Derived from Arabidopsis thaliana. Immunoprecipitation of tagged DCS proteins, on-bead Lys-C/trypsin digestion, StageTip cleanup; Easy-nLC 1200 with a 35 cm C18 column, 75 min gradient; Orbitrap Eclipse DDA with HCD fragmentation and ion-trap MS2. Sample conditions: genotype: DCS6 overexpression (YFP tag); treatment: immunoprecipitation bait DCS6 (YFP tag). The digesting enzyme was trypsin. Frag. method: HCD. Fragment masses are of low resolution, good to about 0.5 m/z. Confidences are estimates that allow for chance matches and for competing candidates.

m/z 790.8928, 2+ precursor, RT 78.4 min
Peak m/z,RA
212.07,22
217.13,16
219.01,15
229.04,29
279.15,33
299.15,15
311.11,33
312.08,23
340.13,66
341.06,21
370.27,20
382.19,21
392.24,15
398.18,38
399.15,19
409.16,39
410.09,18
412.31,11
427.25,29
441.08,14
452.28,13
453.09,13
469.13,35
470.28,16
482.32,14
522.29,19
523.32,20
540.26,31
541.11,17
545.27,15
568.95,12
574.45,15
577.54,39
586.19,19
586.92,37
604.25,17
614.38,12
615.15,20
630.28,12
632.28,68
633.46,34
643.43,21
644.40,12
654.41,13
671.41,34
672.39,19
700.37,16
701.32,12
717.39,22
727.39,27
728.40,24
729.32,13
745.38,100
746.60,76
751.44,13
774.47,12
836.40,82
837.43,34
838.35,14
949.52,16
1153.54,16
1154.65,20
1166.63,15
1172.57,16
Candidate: SPNVAYLPGGQSMLF
ID confidence: firm
Alternative assignments: none in contention
Share of listed intensity explained: 37%
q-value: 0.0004
Observed mass: 1579.771 Da
Cleavage: one end was not made by the enzyme
Residues the ladder does not order: S1-N3, P8-M13, L14-F15
Fragment assignments:
* 745.38 = b7
* 836.40 = y8
* 632.28 = b6
* 398.18 = b4
* 469.13 = b5
* 837.43 = y8 13C
* 633.46 = b6 13C
* 279.15 = y2
* 727.39 = b7-H2O
* 717.39 = a7
* 370.27 = a4
* 604.25 = a6
* 1153.54 = b12-H2O
* 949.52 = y9
* 299.15 = b3
* 392.24 = y3-H2O
* 452.28 = b5-NH3